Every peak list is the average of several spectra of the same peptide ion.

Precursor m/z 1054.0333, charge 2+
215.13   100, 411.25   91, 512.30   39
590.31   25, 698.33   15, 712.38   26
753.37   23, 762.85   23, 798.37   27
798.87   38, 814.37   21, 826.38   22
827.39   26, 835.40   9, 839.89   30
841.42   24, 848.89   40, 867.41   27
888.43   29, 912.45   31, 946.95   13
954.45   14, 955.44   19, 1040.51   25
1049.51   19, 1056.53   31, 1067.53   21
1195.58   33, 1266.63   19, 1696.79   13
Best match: VLVDYYNSLQAEEATPVPV
Match probability: 0.99
Mods: none
Theoretical neutral mass: 2106.0521 Da
Bonds covered: 11 of 18
Stretches of unproven order: V1-Y5, E13-A14, P16-V17, P18-V19
Assignments:
y2 +PV 215.13
y4 +PV 411.25
y5 +T 512.30
y7 +EA 712.38
y8 +E 841.42
y9 +A 912.45
y10 +Q 1040.51
b5 590.31
b6 +Y 753.37
b7 +N 867.41
b8 +S 954.45
b9 +L 1067.53
b10 +Q 1195.58
b11 +A 1266.63
b15 1696.79
b9-H2O 1049.51

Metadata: Taxonomy: Zea mays. Fragmentation technique: CID.